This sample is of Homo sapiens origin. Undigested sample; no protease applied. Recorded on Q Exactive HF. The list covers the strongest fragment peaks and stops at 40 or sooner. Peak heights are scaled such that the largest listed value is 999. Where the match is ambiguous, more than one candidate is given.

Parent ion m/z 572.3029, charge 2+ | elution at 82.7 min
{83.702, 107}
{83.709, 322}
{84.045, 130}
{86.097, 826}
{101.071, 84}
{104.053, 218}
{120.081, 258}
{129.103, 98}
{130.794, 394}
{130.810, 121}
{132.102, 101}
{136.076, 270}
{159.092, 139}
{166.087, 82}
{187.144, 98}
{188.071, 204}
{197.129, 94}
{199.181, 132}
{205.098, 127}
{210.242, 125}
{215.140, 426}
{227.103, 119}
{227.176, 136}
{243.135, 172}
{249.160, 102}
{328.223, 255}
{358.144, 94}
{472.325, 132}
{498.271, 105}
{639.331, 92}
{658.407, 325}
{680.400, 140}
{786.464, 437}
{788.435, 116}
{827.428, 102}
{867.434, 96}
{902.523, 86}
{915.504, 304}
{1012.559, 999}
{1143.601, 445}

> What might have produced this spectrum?
- MPEQWARLL	0.99

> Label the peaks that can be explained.
1012.559 is y8+ | 86.097 is imm. L/I | 1143.601 is prec+ | 786.464 is y6+ | 658.407 is y5+ | 915.504 is y7+ | 104.053 is imm. M | 159.092 is imm. W | 227.176 is y2-H2O+ | 472.325 is y4+ | 84.045 is imm. E-H2O | 227.103 is PE internal | 498.271 is y8-NH3++ | 132.102 is y1+ | 358.144 is b3+ | 101.071 is imm. Q

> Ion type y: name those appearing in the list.
y1, y4, y5, y6, y7 and y8.

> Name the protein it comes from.
Serine/threonine-protein kinase PAK 1 (PAK1, Q13153), residues 99 to 107; number of other genes with the same peptide: 1.